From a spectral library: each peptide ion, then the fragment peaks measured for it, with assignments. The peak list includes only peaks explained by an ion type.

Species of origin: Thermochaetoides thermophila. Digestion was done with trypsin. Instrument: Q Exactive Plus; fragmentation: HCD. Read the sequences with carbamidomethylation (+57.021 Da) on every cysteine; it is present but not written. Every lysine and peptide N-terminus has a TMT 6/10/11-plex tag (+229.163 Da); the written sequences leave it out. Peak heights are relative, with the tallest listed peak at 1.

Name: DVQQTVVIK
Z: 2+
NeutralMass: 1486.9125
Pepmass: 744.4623
|Mass|Abund|ion|
|-----|-----|-----|
|230.170|0.72|whole tag|
|345.196|0.77|b1|
|376.274|0.96|y1|
|416.269|0.25|a2|
|444.264|0.56|b2|
|489.359|0.75|y2|
|544.328|0.12|a3|
|572.323|0.64|b3|
|588.427|0.78|y3|
|672.387|0.14|a4|
|687.495|0.42|y4|
|700.381|0.59|b4|
|735.457|0.33|p-H2O++|
|735.953|0.82|p-NH3++|
|773.433|0.12|a5|
|783.418|0.11|b5-H2O|
|788.543|0.59|y5|
|801.428|0.63|b5|
|872.503|0.13|a6|
|882.486|0.21|b6-H2O|
|898.594|0.04|y6-H2O|
|899.578|0.09|y6-NH3|
|900.498|0.76|b6|
|916.601|0.45|y6|
|971.571|0.06|a7|
|982.540|0.04|b7-NH3|
|999.565|1.00|b7|
|1026.648|0.05|y7-H2O|
|1027.631|0.14|y7-NH3|
|1044.660|0.45|y7|
|1112.649|0.57|b8|
|1143.726|0.26|y8|
Posterior probability: 99%

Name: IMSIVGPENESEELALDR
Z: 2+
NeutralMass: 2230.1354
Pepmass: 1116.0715
|Mass|Abund|ion|
|-----|-----|-----|
|175.118|0.63|y1|
|230.170|1.00|whole tag|
|273.118|0.08|y2-NH3|
|290.145|0.05|y2|
|315.258|0.43|a1|
|343.253|0.70|b1|
|446.299|0.10|a2|
|474.260|0.06|y4|
|474.294|0.48|b2|
|533.330|0.13|a3|
|543.317|0.08|b3-H2O|
|561.325|0.99|b3|
|587.346|0.17|y5|
|646.413|0.28|a4|
|656.399|0.19|b4-H2O|
|674.409|0.79|b4|
|716.393|0.13|y6|
|745.482|0.11|a5|
|773.478|0.78|b5|
|830.500|0.29|b6|
|932.467|0.19|y8|
|1056.595|0.09|b8|
|1107.569|0.23|p-NH3++|
|1175.554|0.11|y10|
|1176.560|0.14|y10 M+1|
|1299.666|0.06|b10|
|1401.640|0.16|y12|
|1458.665|0.48|y13|
|1459.668|0.75|y13 M+1|
|1557.735|0.27|y14|
|1558.739|0.46|y14 M+1|
Posterior probability: 99%

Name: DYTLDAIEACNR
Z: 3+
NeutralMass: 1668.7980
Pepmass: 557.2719
|Mass|Abund|ion|
|-----|-----|-----|
|133.043|0.04|imm(C(cam))|
|136.075|0.03|imm(Y)|
|159.076|0.02|DA-CO internal|
|175.118|0.08|y1|
|187.071|0.02|DA internal|
|215.139|0.04|TL internal|
|229.118|0.08|LD internal|
|230.170|0.08|whole tag|
|243.133|0.04|IE internal|
|272.135|0.05|y2-NH3|
|289.161|0.06|y2|
|345.196|0.06|b1|
|432.165|0.04|y3-NH3|
|449.191|0.15|y3|
|480.263|0.03|a2|
|503.202|0.03|y4-NH3|
|508.259|0.14|b2|
|520.228|0.49|y4|
|581.311|0.03|a3|
|591.296|0.17|b3-H2O|
|609.307|0.48|b3|
|631.260|0.10|y5-H2O|
|632.248|0.04|y5-NH3|
|649.271|1.00|y5|
|694.399|0.03|a4|
|704.381|0.03|b4-H2O|
|722.390|0.18|b4|
|762.354|0.22|y6|
|833.393|0.12|y7|
|837.417|0.92|b5|
|908.454|0.60|b6|
|948.418|0.13|y8|
|1021.536|0.03|b7|
Posterior probability: 99%